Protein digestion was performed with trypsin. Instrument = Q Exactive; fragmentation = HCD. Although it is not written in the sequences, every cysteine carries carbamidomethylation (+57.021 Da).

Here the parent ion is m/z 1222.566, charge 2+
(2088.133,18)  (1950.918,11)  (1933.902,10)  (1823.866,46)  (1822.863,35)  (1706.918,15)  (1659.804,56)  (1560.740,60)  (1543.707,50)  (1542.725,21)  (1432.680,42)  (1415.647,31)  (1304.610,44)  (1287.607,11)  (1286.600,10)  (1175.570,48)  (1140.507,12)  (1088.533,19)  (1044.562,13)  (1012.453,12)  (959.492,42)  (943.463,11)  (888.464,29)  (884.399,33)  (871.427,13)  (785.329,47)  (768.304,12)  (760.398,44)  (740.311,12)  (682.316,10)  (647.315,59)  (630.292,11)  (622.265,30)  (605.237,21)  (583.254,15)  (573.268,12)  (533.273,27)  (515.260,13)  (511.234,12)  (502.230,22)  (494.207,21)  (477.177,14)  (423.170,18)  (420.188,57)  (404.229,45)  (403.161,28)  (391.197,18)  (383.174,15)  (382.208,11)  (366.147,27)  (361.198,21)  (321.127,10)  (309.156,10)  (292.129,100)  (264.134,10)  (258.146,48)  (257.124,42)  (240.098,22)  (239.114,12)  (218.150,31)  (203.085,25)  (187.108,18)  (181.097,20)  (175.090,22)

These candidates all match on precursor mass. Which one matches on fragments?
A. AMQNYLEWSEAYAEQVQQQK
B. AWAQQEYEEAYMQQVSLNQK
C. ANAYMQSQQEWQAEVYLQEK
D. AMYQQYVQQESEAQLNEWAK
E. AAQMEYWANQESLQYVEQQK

Best fit: D
Matches among the b and y ions: 1 for A, 0 for B, 3 for C, 23 for D and 0 for E.

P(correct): 0.99
Fragment annotation: 292.129 [int. YQ] | 1560.740 [y13] | 647.315 [y5] | 420.188 [int. YQQ] | 1659.804 [y14] | 1543.707 [y13-NH3] | 1175.570 [y10] | 785.329 [b6] | 1823.866 [y15 13C] | 404.229 [y3] | 760.398 [y6] | 1304.610 [y11] | 959.492 [y8] | 257.124 [int. QQ] | 1432.680 [y12] | 1822.863 [y15] | 884.399 [b7] | 218.150 [y2] | 1415.647 [y12-NH3] | 622.265 [b5] | 888.464 [y7] | 366.147 [b3] | 533.273 [y4] | 203.085 [b2] | 175.090 [a2] | 605.237 [b5-NH3] | 494.207 [b4] | 1542.725 [y13-H2O] | 1088.533 [y9] | 423.170 [int. MYQ] | 391.197 [int. QYV] | 583.254 [int. YQQY] | 477.177 [b4-NH3] | 871.427 [y7-NH3] | 515.260 [y4-H2O] | 768.304 [b6-NH3] | 1140.507 [b9] | 1012.453 [b8] | 1287.607 [y11-H2O 13C] | 630.292 [y5-NH3] | 1950.918 [y16] | 1933.902 [y16-NH3] | 264.134 [int. YQ-CO] | 1286.600 [y11-H2O]